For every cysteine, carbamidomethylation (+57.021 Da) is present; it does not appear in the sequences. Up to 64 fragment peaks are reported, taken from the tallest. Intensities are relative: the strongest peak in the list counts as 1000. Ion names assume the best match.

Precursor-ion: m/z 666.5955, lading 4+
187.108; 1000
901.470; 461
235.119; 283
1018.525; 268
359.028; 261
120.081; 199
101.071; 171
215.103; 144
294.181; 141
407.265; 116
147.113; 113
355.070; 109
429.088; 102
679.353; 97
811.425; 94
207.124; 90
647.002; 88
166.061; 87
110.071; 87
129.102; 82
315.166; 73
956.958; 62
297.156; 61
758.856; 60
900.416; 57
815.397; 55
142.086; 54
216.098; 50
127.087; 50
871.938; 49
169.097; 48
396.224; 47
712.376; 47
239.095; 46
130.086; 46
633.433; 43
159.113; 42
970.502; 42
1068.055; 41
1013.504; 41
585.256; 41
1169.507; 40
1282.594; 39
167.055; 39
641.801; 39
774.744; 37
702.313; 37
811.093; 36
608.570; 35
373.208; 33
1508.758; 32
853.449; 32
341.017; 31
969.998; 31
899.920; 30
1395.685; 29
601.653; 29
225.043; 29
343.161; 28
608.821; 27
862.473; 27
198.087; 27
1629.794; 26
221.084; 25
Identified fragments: y1 +K 147.113; y2 +F 294.181; y3 +L 407.265; y5 +LI 633.433; y16++ 901.470; y17++ +H 969.998; y17+++ 647.002; y18++ +P 1018.525; y18+++ 679.353; y19++ +V 1068.055; y19+++ 712.376; b2 +DV 215.103; b3 +Q 343.161; y1-H2O 129.102; y1-NH3 130.086; a2 187.108; a3 315.166; int QS-H2O 198.087; int PH-CO 207.124; int QS 216.098; int PH 235.119; Q immonium 101.071; H immonium 110.071; F immonium 120.081; y17++ 13C 970.502
Peptide call: DVQSVVPHPGSRPDSLEDDLILFK (prob. 90%)
PTMs: none | Elemental formula: C118H187N31O39 | Mass error: -2.8 ppm | Intensity explained: 65% | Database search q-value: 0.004 | Observed mass: 2662.353 Da | Residues whose order the peaks leave open: D1-V2, S4-V5, P9-D19

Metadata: Sample origin: Mus musculus. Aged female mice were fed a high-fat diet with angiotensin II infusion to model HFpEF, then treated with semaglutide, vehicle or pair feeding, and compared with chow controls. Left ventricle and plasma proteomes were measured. Sample conditions: material: blood plasma. Protein digestion was performed with trypsin. Which fragmentation method? HCD.